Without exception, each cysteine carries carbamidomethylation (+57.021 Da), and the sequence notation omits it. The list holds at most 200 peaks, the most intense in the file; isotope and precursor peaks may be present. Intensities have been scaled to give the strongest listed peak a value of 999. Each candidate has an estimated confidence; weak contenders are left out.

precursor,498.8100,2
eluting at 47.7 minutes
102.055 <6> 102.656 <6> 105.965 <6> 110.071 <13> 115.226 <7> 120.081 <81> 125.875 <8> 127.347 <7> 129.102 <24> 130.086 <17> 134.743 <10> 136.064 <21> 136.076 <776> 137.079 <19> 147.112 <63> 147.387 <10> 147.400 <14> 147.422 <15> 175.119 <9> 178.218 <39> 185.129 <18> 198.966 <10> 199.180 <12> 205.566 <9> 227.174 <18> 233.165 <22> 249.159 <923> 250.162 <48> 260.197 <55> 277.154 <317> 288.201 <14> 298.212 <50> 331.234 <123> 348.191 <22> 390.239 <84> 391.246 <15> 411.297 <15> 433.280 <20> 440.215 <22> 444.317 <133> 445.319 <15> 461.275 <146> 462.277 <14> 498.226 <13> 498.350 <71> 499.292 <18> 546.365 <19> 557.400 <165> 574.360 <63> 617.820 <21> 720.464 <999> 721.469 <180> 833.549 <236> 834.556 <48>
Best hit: YLYLLALK
Confidence: firm
Close rivals: n/a
Modifications: none | Precursor error: -0.1 ppm | Explained intensity: 89% | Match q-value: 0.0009
Ion assignments: 129.102 -> y(1)-H2O, 130.086 -> y(1)-NH3, 136.076 -> immonium Y, 137.079 -> immonium Y M+1, 147.112 -> y(1), 185.129 -> int LA, 199.180 -> int LL-CO, 227.174 -> int LL, 249.159 -> a(2), 250.162 -> a(2) M+1, 260.197 -> y(2), 277.154 -> b(2), 298.212 -> int LLA, 331.234 -> y(3), 390.239 -> int LYL, 391.246 -> int LYL M+1, 411.297 -> int LLAL, 440.215 -> b(3), 444.317 -> y(4), 445.319 -> y(4) M+1, 461.275 -> int YLLA, 462.277 -> int YLLA M+1, 557.400 -> y(5), 720.464 -> y(6), 721.469 -> y(6) M+1, 833.549 -> y(7), 834.556 -> y(7) M+1

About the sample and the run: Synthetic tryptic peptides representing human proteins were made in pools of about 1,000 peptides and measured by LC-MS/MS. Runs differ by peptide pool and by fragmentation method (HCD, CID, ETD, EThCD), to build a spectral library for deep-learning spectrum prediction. Recorded for this sample: run type: standard; material: synthetic tryptic peptide pool. Acquisition: HCD on Orbitrap Fusion ETD. Material: synthetic peptides.